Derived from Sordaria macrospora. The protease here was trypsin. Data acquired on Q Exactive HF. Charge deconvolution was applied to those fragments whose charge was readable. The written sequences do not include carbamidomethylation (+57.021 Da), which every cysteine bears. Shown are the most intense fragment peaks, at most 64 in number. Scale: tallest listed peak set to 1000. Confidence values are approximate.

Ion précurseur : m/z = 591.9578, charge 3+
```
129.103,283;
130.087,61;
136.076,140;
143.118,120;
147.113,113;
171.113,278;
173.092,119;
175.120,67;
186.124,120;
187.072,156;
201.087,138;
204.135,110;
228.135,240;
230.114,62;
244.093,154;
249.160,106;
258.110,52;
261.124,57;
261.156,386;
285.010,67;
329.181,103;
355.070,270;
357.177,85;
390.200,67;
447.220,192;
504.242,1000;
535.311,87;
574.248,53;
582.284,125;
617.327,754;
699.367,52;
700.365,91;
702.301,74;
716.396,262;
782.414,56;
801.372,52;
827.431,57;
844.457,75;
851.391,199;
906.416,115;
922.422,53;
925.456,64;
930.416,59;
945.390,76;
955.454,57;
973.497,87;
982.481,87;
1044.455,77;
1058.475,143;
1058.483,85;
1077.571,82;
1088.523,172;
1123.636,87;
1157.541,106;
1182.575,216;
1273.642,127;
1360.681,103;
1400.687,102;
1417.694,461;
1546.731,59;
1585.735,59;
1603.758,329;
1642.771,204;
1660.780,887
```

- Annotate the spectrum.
  147.113 [y1] | 204.135 [y2] | 261.156 [y3] | 390.200 [y4] | 447.220 [y5] | 504.242 [y6] | 617.327 [y7] | 716.396 [y8] | 844.457 [y9] | 973.497 [y10] | 1088.523 [y11] | 1273.642 [y13] | 1360.681 [y14] | 1417.694 [y15] | 1546.731 [y16] | 1603.758 [y17] | 1660.780 [y18] | 171.113 [b2] | 228.135 [b3] | 357.177 [b4] | 801.372 [b9] | 930.416 [b10] | 1058.475 [b11] | 1157.541 [b12] | 129.103 [y1-H2O] | 130.087 [y1-NH3] | 186.124 [y2-H2O] | 699.367 [y8-NH3] | 827.431 [y9-NH3] | 1585.735 [y17-H2O] | 1642.771 [y18-H2O] | 143.118 [a2] | 329.181 [a4] | 187.072 [GE internal] | 230.114 [EQ-CO internal] | 244.093 [GGE internal] | 258.110 [EQ internal]

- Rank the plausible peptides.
  1. LGGEGSGKDEQVLGGEGGK | 0.99

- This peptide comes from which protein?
  Amine oxidase (SMACR_08598, A0A8S8ZVK4), residues 759 to 777.